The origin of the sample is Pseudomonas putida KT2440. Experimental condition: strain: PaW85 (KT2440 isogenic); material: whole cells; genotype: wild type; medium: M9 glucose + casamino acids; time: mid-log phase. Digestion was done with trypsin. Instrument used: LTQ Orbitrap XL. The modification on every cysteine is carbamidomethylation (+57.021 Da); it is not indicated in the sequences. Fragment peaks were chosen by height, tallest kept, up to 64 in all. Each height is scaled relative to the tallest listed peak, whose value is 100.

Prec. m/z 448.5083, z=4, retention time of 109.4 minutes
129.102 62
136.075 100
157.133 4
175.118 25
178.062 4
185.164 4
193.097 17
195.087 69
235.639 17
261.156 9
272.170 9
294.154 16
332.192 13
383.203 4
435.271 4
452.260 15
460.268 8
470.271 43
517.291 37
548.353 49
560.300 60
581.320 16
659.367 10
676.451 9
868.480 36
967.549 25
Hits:
1) AIKHGAVLENVVLDANK, probability 0.90
Elemental formula: C79H135N23O24 | Calculated monoisotopic mass: 1790.0050 Da | Mass error: -0.5 ppm | Explained intensity: 30% | Bonds covered: 6 of 16 | Protein match: Phosphoenolpyruvate carboxykinase (ATP) (pckA, A5VX32) | Taxon: Pseudomonas putida | Order not fixed by the main ion series: A1-E9, L13-D14, N16-K17
Peak identities: y1-H2O 129.102, y5 560.300, b10++ 517.291, y3 332.192, y6 659.367, y2 261.156, b9++ 460.268, a2 157.133